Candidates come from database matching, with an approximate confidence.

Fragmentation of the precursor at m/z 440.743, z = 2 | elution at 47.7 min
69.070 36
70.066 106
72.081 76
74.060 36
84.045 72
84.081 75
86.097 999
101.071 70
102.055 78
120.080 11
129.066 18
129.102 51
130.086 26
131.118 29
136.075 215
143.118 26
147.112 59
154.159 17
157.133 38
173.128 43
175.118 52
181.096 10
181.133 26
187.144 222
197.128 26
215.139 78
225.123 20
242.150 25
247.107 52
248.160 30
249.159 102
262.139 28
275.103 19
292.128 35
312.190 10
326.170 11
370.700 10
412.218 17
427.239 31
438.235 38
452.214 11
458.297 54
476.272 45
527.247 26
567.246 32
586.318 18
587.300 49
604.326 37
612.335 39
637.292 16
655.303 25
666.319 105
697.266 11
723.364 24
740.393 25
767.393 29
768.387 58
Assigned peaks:
  147.112 y1 +K
  262.139 y2 +D
  476.272 y4 +TL
  604.326 y5 +Q
  767.393 y6 +Y
  129.102 y1-18
  130.086 y1-17
  586.318 y5-18
  587.300 y5-17
  249.159 a2
  187.144 int TL-28
  197.128 int TL-18
  215.139 int TL
  292.128 int YQ
  74.060 imm(T)
  84.045 imm(Q-17)
  84.081 imm(K-17)
  86.097 imm(L/I)
  101.071 imm(Q)
  136.075 imm(Y)
Rank 1: LYQTLDK, 99%
Modifications: none | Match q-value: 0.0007 | Protein: Myosin-2 (MYO2, P19524) | Residues: 538-544 | Organism: Saccharomyces cerevisiae | Order taken from the database: T4-L5

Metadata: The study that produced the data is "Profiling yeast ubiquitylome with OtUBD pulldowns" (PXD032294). The sample derives from Saccharomyces cerevisiae. Conditions of this sample: material: whole cell lysate, affinity pulldown eluate; medium: YPD; time: mid-exponential phase. Enzymatic digestion was performed using trypsin. Mass spectrometer: Q Exactive.